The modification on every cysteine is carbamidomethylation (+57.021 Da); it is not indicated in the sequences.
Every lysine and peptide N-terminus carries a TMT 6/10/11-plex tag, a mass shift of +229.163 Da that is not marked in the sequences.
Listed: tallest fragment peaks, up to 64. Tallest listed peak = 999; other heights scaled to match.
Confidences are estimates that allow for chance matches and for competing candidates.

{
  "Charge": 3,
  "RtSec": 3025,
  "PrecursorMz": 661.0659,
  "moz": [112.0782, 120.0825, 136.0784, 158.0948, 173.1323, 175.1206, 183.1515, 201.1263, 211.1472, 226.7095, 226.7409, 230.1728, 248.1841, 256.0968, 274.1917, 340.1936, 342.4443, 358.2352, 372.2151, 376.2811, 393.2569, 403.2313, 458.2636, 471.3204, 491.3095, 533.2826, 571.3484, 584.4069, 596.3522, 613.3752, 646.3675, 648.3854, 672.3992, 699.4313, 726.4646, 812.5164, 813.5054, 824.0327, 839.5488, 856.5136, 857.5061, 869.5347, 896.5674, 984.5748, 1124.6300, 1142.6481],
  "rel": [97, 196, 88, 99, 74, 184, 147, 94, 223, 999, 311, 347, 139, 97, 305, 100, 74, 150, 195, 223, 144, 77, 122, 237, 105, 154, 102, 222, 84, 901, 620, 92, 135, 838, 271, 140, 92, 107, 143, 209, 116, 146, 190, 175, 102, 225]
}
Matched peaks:
ion	m/z
y1	175.1206
y2	274.1917
y3	403.2313
y5	613.3752
y6	726.4646
y7	839.5488
y8	896.5674
b1	358.2352
b2	471.3204
b3	584.4069
b4	699.4313
b5	812.5164
b6	869.5347
b7	984.5748
b9	1142.6481
y1-NH3	158.0948
y5-NH3	596.3522
b9-H2O	1124.6300
internal LP-CO	183.1515
internal LP	211.1472
internal PLE	340.1936
tag ion	230.1728
Best match: QILDLGDTGLLPLEVR
Estimated confidence: secure
Modified residues: only the fixed ones
Elemental formula: C86[13C]4H154N21[15N]O27
Error: +15.1 ppm
Bonds covered: 14 of 15
Observed mass: 1980.176 Da
Order taken from the database: P12-L13

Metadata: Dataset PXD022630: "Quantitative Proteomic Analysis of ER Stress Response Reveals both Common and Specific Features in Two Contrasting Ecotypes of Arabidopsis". Sample organism: Arabidopsis thaliana. Sample conditions: material: whole seedlings. The protein sample was treated with trypsin for digestion. Instrument and fragmentation method: Q Exactive, HCD.